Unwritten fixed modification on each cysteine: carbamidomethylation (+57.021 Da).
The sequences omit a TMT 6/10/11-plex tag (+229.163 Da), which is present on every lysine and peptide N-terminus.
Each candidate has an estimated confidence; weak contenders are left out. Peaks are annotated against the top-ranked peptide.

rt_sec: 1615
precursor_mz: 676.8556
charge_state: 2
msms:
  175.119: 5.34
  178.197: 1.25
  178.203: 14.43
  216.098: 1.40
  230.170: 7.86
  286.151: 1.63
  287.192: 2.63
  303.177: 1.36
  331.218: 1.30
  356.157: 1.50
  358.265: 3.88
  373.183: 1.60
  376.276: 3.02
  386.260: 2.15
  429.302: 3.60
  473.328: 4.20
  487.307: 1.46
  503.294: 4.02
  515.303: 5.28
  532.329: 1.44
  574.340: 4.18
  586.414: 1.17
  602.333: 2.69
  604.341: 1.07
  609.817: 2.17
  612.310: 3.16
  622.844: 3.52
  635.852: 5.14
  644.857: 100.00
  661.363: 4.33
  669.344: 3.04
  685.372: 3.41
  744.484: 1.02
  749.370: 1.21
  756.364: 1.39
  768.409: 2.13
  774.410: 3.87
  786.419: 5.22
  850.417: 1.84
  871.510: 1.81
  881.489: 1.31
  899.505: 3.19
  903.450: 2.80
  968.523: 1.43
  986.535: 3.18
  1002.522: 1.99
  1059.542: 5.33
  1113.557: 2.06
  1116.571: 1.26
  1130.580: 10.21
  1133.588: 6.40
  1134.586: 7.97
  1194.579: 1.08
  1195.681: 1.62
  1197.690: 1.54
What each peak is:
  175.119 y1 +R
  303.177 y2 +Q
  503.294 y4 +LS
  604.341 y5 +T
  287.192 b1 +G
  386.260 b2 +V
  515.303 b3 +E
  602.333 b4 +S
  749.370 b5 +M(+15.99)
  850.417 b6 +T
  286.151 y2-NH3
  373.183 y3-NH3
  774.410 y7-CH4SO
  903.450 y8-CH4SO
  1002.522 y9-CH4SO
  685.372 b5-CH4SO
  786.419 b6-CH4SO
  899.505 b7-CH4SO
  986.535 b8-CH4SO
  358.265 a2
  487.307 a3
  574.340 a4
  644.857 precursor-CH4SO^2+
  230.170 whole tag
Proposed sequence: GVESM(+15.99)TLSQR
P(correct): 0.90
Also possible: none found
Elemental formula: C52[13C]4H98N15[15N]O20S
Calculated monoisotopic mass: 1351.6969 Da
Intensity explained: 63%
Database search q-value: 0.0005
Species: Mus musculus
Specificity: one end was not made by the enzyme
Order not shown by the fragments: L7-S8

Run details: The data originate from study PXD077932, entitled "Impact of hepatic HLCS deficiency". Material from Mus musculus was analysed. Digestion protease: trypsin. Spectra were acquired by HCD fragmentation; the instrument was Orbitrap Fusion Lumos.